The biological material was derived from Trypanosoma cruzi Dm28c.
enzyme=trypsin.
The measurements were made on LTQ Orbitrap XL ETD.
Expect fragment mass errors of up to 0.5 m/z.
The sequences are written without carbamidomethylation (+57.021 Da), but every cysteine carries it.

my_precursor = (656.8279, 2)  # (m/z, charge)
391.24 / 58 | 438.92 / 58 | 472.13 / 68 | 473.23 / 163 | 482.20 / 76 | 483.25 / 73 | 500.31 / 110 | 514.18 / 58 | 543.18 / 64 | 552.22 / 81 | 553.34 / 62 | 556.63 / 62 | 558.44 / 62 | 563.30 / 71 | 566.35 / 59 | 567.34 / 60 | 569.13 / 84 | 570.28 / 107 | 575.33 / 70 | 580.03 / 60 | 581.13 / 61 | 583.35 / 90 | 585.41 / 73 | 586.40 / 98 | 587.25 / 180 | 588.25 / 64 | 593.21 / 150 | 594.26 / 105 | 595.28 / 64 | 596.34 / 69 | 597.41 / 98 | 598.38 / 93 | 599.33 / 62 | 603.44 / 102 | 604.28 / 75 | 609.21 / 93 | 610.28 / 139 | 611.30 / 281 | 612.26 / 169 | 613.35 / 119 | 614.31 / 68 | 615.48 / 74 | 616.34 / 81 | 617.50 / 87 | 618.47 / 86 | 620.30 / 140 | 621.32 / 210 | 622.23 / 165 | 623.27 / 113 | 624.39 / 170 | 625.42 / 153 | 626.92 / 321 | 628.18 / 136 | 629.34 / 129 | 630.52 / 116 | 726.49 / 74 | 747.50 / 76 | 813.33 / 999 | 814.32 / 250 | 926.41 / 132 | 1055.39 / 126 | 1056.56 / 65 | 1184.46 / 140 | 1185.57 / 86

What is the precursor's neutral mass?
Subtract 1.00728 from the m/z and multiply the result by 2: 1311.641 Da.

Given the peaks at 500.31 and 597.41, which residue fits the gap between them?
Measured gap 97.10 versus residue mass 97.05: a match to proline (P).

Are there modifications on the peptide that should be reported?
Nope.

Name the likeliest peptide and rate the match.
KEELPENPSNR
Certainty: firm

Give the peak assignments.
473.23  y4
587.25  y5
813.33  y7
926.41  y8
1055.39  y9
1184.46  y10
500.31  b4
597.41  b5
482.20  b4-H2O
472.13  a4
588.25  y5 13C
814.32  y7 13C
1056.56  y9 13C
1185.57  y10 13C